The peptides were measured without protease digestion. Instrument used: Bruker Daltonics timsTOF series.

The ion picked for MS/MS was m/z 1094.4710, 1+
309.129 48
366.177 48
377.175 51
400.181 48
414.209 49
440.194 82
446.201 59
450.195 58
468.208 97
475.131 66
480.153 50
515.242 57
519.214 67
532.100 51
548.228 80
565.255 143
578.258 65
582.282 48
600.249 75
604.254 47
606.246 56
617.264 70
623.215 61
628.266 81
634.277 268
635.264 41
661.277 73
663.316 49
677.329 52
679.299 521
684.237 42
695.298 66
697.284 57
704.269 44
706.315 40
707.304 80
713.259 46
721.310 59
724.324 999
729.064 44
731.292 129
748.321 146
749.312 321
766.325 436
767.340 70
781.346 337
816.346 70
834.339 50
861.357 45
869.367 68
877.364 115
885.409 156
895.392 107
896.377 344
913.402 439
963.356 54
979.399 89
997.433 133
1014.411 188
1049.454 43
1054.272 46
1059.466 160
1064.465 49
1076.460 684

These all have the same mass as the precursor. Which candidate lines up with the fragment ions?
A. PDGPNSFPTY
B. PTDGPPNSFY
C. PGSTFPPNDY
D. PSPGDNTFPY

B: PTDGPPNSFY. For the b and y ions, the match counts are 2 for A, 9 for B, 2 for C and 3 for D.

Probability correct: 99%
Ion assignments:
GPPN internal: 366.177
PNSF internal: 446.201
b5-H2O: 450.195
b5: 468.208
b6: 565.255
b7-H2O: 661.277
b7: 679.299
y6-H2O: 706.315
y6-NH3: 707.304
y6: 724.324
b8-H2O: 748.321
b8-NH3: 749.312
b8: 766.325
b8 isotope: 767.340
y7: 781.346
a9: 885.409
b9-H2O: 895.392
y8: 896.377
b9: 913.402
y9-H2O: 979.399
y9: 997.433
parent-H2O: 1076.460